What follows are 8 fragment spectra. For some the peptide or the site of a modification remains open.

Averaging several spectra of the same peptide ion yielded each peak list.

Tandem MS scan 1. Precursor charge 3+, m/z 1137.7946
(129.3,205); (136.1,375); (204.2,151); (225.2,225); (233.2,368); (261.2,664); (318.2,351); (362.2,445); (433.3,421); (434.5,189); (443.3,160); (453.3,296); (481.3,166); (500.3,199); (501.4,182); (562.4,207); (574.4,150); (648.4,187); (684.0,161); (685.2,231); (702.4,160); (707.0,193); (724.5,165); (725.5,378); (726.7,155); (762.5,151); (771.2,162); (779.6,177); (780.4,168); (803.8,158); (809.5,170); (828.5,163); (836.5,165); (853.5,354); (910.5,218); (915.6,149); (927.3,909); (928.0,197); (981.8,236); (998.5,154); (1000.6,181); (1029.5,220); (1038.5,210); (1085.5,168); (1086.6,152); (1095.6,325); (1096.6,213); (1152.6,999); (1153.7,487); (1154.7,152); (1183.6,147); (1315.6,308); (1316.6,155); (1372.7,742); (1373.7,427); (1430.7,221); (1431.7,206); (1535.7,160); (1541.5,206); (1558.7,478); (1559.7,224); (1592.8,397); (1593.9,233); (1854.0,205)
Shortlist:
1. SHFAGGQDNDGN[+0.9840]DDQPYGYGYGGGQQYEATGGK (low, 60%)
2. SHFAGGQDNDGNDDQ[+0.9840]PYGYGYGGGQQYEATGGK (very low, 20%)
3. SHFAGGQDN[+0.9840]DGNDDQPYGYGYGGGQQYEATGGK (very low, 15%)
Interpreted peaks under the best match: 129.3: y1-H2O+; 136.1: immonium Y; 204.2: y2+; 225.2: b2+; 261.2: y3+; 362.2: y4+; 433.3: y5+; 443.3: b4+; 500.3: b5+; 562.4: y6+; 725.5: y7+; 836.5: y8-NH3+; 853.5: y8+; 910.5: b17++; 927.3: y18++; 1029.5: b10+; 1038.5: y10+; 1095.6: y11+; 1096.6: y11+ isotope; 1152.6: y12+; 1153.7: y12+ isotope; 1315.6: y13+; 1372.7: y14+; 1373.7: y14+ isotope; 1535.7: y15+; 1592.8: y16+; 1593.9: y16+ isotope

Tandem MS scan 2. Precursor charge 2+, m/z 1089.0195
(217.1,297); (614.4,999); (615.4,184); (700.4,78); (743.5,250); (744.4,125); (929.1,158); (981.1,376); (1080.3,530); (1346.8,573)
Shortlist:
1. SESQAGTGLGESDSKEPLQTR (low, 60%)
2. anything else (low, 40%)
Interpreted peaks: 217.1: b2+; 614.4: y5+; 615.4: y5+ isotope; 700.4: b8-H2O+; 743.5: y6+; 744.4: y6+ isotope; 981.1: y19++; 1080.3: p-H2O++; 1346.8: y12+

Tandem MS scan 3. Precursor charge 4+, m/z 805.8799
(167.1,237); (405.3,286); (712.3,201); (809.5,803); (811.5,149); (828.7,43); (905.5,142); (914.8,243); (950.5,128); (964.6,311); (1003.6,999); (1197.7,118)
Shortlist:
1. RPPPPPPDS[+79.9663]PEDRS[+79.9663]PQLPPPPPGGPPAASR (low, 60%)
2. anything else (low, 40%)
Interpreted peaks: 167.1: y3++ or b3-H2O++; 405.3: y9++; 712.3: y8+; 809.5: y9+; 1003.6: y11+; 1197.7: y13+

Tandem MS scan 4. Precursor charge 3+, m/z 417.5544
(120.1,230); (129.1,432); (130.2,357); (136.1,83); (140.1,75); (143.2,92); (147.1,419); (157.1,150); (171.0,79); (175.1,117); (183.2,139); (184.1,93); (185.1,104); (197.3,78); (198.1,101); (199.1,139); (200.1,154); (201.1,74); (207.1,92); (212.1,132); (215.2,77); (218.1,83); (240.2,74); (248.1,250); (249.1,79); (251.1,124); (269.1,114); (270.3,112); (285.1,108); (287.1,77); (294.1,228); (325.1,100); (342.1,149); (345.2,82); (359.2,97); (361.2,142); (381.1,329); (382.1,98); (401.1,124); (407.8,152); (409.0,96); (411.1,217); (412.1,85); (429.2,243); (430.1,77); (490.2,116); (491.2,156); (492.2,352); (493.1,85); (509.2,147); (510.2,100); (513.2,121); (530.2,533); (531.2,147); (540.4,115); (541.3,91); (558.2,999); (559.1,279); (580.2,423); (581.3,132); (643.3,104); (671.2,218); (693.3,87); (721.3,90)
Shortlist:
1. RQGSELAQSFK (very high, 99%)
Modifications: none
Chemical formula: C53H87N17O18
Matched intensity: 54%
Order not shown by the fragments: R1-Q2
Interpreted peaks: 120.1: immonium F; 129.1: a1+; 143.2: b2++; 147.1: y1+; 215.2: b4++; 285.1: b2+; 294.1: y2+; 325.1: b3-NH3+; 342.1: b3+; 381.1: y3+; 382.1: y3+ isotope; 401.1: a4+; 411.1: b4-H2O+; 429.2: b4+; 430.1: b4+ isotope; 491.2: y4-H2O+; 492.2: y4-NH3+; 493.1: y4-NH3+ isotope; 509.2: y4+; 558.2: b5+; 559.1: b5+ isotope; 580.2: y5+; 581.3: y5+ isotope; 671.2: b6+; 693.3: y6+

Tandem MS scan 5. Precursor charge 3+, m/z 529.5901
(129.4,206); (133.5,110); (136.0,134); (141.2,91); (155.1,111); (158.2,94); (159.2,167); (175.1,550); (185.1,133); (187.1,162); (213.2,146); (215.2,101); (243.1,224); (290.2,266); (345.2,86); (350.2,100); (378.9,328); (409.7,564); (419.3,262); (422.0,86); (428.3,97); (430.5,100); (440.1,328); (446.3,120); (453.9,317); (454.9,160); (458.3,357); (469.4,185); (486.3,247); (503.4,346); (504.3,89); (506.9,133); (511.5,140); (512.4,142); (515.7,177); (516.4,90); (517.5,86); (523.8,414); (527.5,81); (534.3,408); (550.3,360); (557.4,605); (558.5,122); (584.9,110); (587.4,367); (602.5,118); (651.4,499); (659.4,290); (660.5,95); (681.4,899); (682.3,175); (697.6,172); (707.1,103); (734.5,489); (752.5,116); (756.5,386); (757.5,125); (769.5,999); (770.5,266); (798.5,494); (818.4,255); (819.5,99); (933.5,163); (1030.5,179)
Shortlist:
1. RTLSVPDHFDEDR (very high, 99%)
Modifications: none
Chemical formula: C67H103N21O24
Matched intensity: 49%
Order not shown by the fragments: R1-S4
Interpreted peaks: 158.2: y1-NH3+; 175.1: y1+; 290.2: y2+; 409.7: y6++; 419.3: y3+; 453.9: b8++; 458.3: b4+; 506.9: y8-H2O++; 515.7: y8++; 523.8: p-H2O+++; 527.5: b9++; 534.3: y4+; 557.4: b5+; 558.5: b5+ isotope; 584.9: b10++; 681.4: y5+; 682.3: y5+ isotope; 707.1: b12++ or y12-H2O++; 769.5: b7+; 770.5: b7+ isotope; 818.4: y6+; 819.5: y6+ isotope; 933.5: y7+; 1030.5: y8+

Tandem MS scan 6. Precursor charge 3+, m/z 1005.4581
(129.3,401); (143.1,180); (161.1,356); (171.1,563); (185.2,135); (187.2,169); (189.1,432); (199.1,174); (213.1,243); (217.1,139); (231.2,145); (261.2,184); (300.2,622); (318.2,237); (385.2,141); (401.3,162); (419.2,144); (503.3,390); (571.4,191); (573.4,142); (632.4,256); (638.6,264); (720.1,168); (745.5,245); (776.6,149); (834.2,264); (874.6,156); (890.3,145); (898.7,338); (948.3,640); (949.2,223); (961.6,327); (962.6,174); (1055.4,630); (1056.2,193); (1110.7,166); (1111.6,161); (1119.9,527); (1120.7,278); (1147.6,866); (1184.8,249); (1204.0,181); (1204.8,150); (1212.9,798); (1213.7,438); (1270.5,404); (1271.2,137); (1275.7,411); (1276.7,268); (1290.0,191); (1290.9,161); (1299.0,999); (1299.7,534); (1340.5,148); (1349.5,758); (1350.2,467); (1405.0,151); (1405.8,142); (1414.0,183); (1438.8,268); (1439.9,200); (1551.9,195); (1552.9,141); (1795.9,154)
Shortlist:
1. TSETGDGEETIVEDLYKGESELENQNK (very high, 99%)
Modifications: none
Chemical formula: C124H196N32O55
Matched intensity: 69%
Order not shown by the fragments: T1-S2, G7-E8, T10-I11, G18-E19, N24-Q25, N26-K27
Interpreted peaks: 161.1: a2+; 171.1: b2-H2O+; 189.1: b2+; 261.2: y2+; 300.2: b3-H2O+; 318.2: b3+; 401.3: b4-H2O+; 419.2: b4+; 503.3: y4+; 573.4: b6-H2O+; 632.4: y5+; 638.6: y11++; 720.1: y12++; 745.5: y6+; 776.6: y13++; 834.2: y14++; 874.6: y7+; 898.7: y15++; 948.3: y16++; 961.6: y8+; 962.6: y8+ isotope; 1055.4: y18++; 1110.7: y19-H2O++; 1119.9: y19++; 1147.6: y10+; 1212.9: y21++; 1270.5: y22++; 1275.7: y11+; 1276.7: y11+ isotope; 1299.0: y23++; 1349.5: y24++; 1414.0: y25++; 1438.8: y12+; 1439.9: y12+ isotope; 1551.9: y13+; 1552.9: y13+ isotope; 1795.9: y15+

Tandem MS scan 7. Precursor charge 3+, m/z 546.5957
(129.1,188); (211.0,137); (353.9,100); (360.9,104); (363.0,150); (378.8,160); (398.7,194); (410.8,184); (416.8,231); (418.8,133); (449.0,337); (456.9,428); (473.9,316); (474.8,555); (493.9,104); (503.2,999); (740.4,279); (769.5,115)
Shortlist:
1. TGGGTTTDTSQKPSSGR (high, 90%)
Modifications: none
Chemical formula: C63H108N22O29
Matched intensity: 36%
Order not shown by the fragments: T1-G2, G3-D8, T9-K12, P13-R17
Interpreted peaks: 473.9: y9++; 493.9: y15+++; 503.2: y5+; 740.4: y15++

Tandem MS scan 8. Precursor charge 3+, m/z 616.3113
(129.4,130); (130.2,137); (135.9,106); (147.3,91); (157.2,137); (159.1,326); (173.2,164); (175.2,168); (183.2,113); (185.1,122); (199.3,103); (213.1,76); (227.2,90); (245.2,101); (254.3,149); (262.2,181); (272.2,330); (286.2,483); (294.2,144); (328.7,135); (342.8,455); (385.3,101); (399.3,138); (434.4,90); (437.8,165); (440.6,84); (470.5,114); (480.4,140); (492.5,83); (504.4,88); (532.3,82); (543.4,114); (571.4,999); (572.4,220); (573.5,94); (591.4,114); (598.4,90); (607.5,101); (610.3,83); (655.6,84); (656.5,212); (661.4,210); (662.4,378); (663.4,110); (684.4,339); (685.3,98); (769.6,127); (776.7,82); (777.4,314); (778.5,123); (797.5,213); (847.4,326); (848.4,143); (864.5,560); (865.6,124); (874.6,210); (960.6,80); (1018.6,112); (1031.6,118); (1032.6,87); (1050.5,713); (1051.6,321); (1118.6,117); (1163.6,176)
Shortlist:
1. RYGGHIIWSDASIESR (very high, 99%)
Modifications: none
Chemical formula: C81H123N25O25
Matched intensity: 59%
Order not shown by the fragments: R1-G4, S12-E14
Interpreted peaks: 157.2: y1-H2O+; 159.1: immonium W; 175.2: y1+; 245.2: y2-NH3+; 262.2: y2+; 286.2: b5++; 342.8: b6++; 399.3: b7++; 434.4: b4+; 492.5: b8++; 543.4: a5+; 571.4: b5+; 572.4: b5+ isotope; 591.4: y5+; 662.4: y6+; 663.4: y6+ isotope; 684.4: b6+; 685.3: b6+ isotope; 777.4: y7+; 778.5: y7+ isotope; 797.5: b7+; 864.5: y8+; 865.6: y8+ isotope; 1050.5: y9+; 1051.6: y9+ isotope; 1163.6: y10+

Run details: Taxon: Zea mays. Fragmentation | HCD. The fragment scans are low resolution (about ±0.5 m/z).